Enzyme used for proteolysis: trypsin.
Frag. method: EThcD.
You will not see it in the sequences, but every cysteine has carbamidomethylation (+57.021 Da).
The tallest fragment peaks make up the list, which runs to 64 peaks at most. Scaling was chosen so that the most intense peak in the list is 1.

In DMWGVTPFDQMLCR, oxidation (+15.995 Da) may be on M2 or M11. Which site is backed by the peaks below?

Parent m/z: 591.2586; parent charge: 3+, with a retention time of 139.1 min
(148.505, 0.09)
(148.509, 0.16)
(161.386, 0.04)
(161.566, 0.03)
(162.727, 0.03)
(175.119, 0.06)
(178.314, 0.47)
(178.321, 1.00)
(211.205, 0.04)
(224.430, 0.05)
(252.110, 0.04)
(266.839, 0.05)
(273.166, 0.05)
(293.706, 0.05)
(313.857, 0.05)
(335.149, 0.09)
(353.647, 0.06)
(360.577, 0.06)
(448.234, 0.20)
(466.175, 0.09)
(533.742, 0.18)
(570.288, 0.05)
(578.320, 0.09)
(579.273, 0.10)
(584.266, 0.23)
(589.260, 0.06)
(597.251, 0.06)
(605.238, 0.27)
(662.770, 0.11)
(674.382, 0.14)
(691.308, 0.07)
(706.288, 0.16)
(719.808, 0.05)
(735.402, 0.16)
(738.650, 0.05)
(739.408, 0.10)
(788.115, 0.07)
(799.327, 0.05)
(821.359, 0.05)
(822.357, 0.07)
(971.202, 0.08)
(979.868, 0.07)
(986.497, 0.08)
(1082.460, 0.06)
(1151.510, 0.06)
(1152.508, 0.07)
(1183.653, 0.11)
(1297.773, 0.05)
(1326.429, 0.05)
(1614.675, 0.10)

The assignment to M2 agrees with c3 at 466.175, y4 at 579.273 and b5 at 605.238, while the assignment to M11 does not. The position is M2, as in DM[Oxidation]WGVTPFDQMLCR.

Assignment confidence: 99%
Ion assignments: 175.119 (y1); 335.149 (y2); 448.234 (y3); 466.175 (c3); 533.742 (y8(2+)); 579.273 (y4); 584.266 (y9(2+)); 605.238 (b5); 691.308 (z5); 706.288 (b6); 822.357 (y6); 1082.460 (c9); 1151.510 (z9); 1152.508 (z9+1); 1614.675 (c13)